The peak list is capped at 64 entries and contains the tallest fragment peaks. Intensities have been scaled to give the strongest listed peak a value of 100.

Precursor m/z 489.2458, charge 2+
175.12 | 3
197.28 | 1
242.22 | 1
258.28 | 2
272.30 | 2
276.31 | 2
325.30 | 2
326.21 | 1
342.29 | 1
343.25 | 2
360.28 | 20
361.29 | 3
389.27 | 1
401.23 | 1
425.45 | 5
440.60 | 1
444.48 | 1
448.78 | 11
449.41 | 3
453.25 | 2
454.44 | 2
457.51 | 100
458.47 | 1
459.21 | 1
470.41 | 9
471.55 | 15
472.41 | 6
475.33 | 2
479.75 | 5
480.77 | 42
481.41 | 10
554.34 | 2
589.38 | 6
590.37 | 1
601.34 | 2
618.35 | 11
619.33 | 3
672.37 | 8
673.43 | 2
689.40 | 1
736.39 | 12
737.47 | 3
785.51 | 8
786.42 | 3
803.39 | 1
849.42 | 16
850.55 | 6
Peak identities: y1 (175.12); y3 (360.28); y5 (589.38); y6 (736.39); y7 (849.42); y7 2+ (425.45); b5 (618.35); b6 (689.40); b7 (803.39); b5-NH3 (601.34); b6-NH3 (672.37); b7-H2O (785.51); b5 M+1 (619.33); b6-NH3 M+1 (673.43); y6 M+1 (737.47); y7 M+1 (850.55)
ID: KLM[Oxidation]NDANR [99%]
Modifications: oxidation on M3
Molecular formula: C38H68N14O14S
Theoretical neutral mass: 976.4760 Da
Precursor error: +1.1 ppm
Matched intensity: 31%
Backbone bonds with an ion: 6 of 7
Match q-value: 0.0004
Measured neutral mass: 976.477 Da

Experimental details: Organism: Magallana gigas. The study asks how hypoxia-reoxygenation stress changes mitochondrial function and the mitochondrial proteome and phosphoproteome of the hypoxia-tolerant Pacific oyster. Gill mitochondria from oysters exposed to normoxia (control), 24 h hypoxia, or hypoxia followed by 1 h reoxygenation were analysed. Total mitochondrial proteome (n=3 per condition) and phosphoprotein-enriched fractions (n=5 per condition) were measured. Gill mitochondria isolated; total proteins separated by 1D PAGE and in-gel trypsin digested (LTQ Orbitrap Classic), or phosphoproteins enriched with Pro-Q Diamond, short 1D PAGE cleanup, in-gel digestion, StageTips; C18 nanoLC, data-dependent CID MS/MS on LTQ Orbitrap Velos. Conditions of this sample: material: gill mitochondria. Digested with trypsin. The fragments were produced by CID. Fragment masses are of low resolution, good to about 0.5 m/z.